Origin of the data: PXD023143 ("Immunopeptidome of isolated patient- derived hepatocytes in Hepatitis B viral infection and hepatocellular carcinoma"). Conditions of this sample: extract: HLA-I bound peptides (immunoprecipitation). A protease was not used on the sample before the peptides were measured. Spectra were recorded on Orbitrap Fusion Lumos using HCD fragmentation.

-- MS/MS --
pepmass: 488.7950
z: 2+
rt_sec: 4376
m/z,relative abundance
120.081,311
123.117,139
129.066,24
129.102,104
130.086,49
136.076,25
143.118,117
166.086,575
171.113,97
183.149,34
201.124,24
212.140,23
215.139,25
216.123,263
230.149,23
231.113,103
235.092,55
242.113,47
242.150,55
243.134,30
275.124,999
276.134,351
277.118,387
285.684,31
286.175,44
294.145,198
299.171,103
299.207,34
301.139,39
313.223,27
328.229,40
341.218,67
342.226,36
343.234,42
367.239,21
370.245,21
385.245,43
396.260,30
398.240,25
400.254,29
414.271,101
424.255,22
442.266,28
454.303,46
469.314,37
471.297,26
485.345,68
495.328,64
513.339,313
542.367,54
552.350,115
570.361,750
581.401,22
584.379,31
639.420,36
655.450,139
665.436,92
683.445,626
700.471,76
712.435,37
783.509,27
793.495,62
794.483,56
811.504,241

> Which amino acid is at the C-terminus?
Phenylalanine, F.

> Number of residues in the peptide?
A total of 9 residues.

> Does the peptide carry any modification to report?
No.

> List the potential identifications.
  KTLAVGIQF | 99%

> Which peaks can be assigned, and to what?
F immonium	120.081
internal AV-CO	143.118
y1	166.086
internal AV	171.113
b2-H2O	212.140
internal TL	215.139
b2	230.149
internal IQ	242.150
y2-H2O	276.134
y2-NH3	277.118
b6++	285.684
internal TLA	286.175
y2	294.145
internal GIQ	299.171
internal LAVG	341.218
b7++	342.226
b3	343.234
internal TLAV	385.245
b4-H2O	396.260
internal VGIQ	398.240
b4	414.271
a5	485.345
b5-H2O	495.328
b5	513.339
a6	542.367
b6-H2O	552.350
b6	570.361
a7	655.450
b7-H2O	665.436
b7	683.445
a8	783.509
b8-H2O	793.495
b8-NH3	794.483
b8	811.504

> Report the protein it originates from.
Solute carrier organic anion transporter family member 2B1 (SLCO2B1, O94956), residues 595 to 603.